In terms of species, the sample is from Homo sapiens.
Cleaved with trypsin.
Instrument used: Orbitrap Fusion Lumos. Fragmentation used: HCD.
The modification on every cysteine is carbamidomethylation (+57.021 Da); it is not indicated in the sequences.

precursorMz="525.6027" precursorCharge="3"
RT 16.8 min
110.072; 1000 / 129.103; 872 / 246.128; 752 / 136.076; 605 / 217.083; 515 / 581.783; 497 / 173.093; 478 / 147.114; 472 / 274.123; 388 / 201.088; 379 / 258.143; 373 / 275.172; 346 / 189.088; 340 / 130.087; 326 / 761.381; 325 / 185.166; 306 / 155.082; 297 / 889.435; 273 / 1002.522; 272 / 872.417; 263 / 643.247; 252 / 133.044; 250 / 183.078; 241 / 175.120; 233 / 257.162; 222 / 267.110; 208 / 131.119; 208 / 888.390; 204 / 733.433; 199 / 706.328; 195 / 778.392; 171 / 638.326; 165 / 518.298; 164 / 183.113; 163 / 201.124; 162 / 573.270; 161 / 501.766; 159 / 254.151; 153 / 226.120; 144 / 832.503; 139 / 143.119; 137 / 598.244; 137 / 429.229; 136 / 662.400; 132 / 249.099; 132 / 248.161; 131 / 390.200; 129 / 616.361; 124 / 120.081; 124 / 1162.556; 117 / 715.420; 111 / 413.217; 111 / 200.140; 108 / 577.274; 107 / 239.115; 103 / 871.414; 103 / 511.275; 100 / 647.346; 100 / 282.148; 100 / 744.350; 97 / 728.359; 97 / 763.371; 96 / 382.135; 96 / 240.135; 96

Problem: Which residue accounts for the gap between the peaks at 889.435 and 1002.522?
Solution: Gap 113.087: leucine or isoleucine (L/I), residue mass 113.084.

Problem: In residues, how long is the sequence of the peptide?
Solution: Number of residues: 13.

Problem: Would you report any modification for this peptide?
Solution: No modification to report.

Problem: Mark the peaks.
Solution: 147.114 (y(1)); 275.172 (y(2)); 390.200 (y(3)); 518.298 (y(4)); 761.381 (y(6)); 889.435 (y(7)); 1002.522 (y(8)); 501.766 (y(8)(2+)); 1162.556 (y(9)); 581.783 (y(9)(2+)); 638.326 (y(10)(2+)); 201.088 (b(2)); 573.270 (b(5)); 129.103 (y(1)-H2O); 130.087 (y(1)-NH3); 257.162 (y(2)-H2O); 258.143 (y(2)-NH3); 744.350 (y(6)-NH3); 872.417 (y(7)-NH3); 183.078 (b(2)-H2O); 282.148 (b(3)-H2O); 706.328 (b(12)-NH3(2+)); 173.093 (a(2)); 133.044 (C(cam) immonium)

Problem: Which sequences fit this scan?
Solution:
  EAVICLQNEKDQK (0.99)

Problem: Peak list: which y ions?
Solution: y1, y2, y3, y4, y6, y7, y8, y9 and y10.